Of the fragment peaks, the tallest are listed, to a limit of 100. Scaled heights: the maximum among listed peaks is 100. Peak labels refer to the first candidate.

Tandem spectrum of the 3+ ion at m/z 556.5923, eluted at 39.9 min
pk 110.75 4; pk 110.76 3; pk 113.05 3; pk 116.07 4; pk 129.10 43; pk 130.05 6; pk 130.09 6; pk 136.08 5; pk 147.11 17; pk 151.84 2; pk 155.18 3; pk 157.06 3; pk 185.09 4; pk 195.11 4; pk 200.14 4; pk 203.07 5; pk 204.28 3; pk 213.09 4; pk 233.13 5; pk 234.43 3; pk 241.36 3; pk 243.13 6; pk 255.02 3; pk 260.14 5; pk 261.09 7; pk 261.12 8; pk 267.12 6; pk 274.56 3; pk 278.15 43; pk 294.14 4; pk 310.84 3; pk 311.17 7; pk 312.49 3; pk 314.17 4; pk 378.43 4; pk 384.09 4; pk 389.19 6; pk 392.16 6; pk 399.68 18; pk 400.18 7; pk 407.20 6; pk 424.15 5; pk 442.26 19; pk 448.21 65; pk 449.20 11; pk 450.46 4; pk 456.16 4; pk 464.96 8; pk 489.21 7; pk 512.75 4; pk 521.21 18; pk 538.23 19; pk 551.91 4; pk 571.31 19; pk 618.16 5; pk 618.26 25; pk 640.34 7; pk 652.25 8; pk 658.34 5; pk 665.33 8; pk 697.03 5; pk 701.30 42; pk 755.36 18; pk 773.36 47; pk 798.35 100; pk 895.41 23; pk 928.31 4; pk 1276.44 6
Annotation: 129.10 is y1-H2O | 130.09 is y1-NH3 | 136.08 is immonium Y | 147.11 is y1 | 185.09 is internal DP-CO | 195.11 is internal PP | 200.14 is b2 | 203.07 is internal SD | 213.09 is internal DP | 243.13 is internal EL | 260.14 is y2-H2O | 261.09 is internal ME | 261.12 is y2-NH3 | 278.15 is y2 | 311.17 is b3-H2O | 314.17 is internal AEL | 389.19 is y3-H2O | 392.16 is internal PYM | 399.68 is y6++ | 407.20 is y3 | 424.15 is internal YME | 442.26 is b4 | 448.21 is y7++ | 489.21 is internal PPYM | 521.21 is y4-NH3 | 538.23 is y4 | 571.31 is b5 | 618.26 is internal PPYME | 640.34 is b6-H2O | 652.25 is internal PYMEM | 658.34 is b6 | 701.30 is y5 | 755.36 is b7-H2O | 773.36 is b7 | 798.35 is y6 | 895.41 is y7
Putative IDs:
1. KAELESDPPYMEMK (confident)
Elemental formula: C72H114N16O25S2
Monoisotopic mass: 1666.7582 Da
Precursor error: -1.9 ppm
Protein's organism: Homo sapiens
Order not fixed by the main ion series: K1-A2, E3-L4

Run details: Sampled organism(s): Homo sapiens. Dissociation method: HCD.